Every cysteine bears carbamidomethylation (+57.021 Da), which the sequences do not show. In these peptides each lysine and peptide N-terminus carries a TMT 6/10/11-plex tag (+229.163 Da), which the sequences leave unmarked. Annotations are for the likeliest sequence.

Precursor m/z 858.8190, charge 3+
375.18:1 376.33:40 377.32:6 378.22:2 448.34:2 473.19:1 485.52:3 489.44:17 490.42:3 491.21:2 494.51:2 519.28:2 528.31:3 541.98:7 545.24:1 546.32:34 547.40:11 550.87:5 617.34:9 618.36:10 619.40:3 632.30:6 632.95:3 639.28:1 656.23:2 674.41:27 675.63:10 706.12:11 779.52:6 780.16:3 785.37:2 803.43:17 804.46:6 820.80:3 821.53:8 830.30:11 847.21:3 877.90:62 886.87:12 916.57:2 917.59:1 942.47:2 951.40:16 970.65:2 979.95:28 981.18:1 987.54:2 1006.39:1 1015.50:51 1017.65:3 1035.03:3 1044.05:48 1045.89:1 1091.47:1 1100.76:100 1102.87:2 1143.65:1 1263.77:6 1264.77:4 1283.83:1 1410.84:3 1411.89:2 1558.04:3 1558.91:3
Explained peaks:
1100.76,b(9)
877.90,b(14)-H2O(2+)
1015.50,b(17)(2+)
376.33,y(1)
546.32,y(3)
979.95,b(16)(2+)
674.41,y(5)
803.43,y(6)
489.44,y(2)
951.40,b(15)(2+)
886.87,b(14)(2+)
830.30,b(13)(2+)
706.12,b(11)(2+)
547.40,y(3) isotope
618.36,b(4)
617.34,y(4)
804.46,y(6) isotope
1263.77,b(10)
632.30,b(10)(2+)
779.52,b(12)(2+)
1264.77,b(10) isotope
1017.65,y(8)
1558.91,b(12) isotope
619.40,b(4) isotope
1410.84,b(11)
490.42,y(2) isotope
1558.04,b(12)
916.57,y(7)
1411.89,b(11) isotope
519.28,b(3)
987.54,b(8)
448.34,b(2)
917.59,y(7) isotope
Top hit: FAAVGPNTIYFFTIEGAGIK
Confidence in the match: high
Alternatives: none found
Modifications: only the fixed ones
Elemental formula: C118[13C]8H190N24[15N]2O31
Bond coverage: 15 of 19

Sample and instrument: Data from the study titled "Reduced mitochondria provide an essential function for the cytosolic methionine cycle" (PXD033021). Taxon: Paratrimastix pyriformis. The sample: material: cells; tmt channels: differential centrifugation subcellular fractions (LOPIT). The peptides come from proteins digested with trypsin. Data were collected with CID fragmentation on Orbitrap Fusion. Low-resolution MS/MS; allow 0.5 m/z on fragment masses.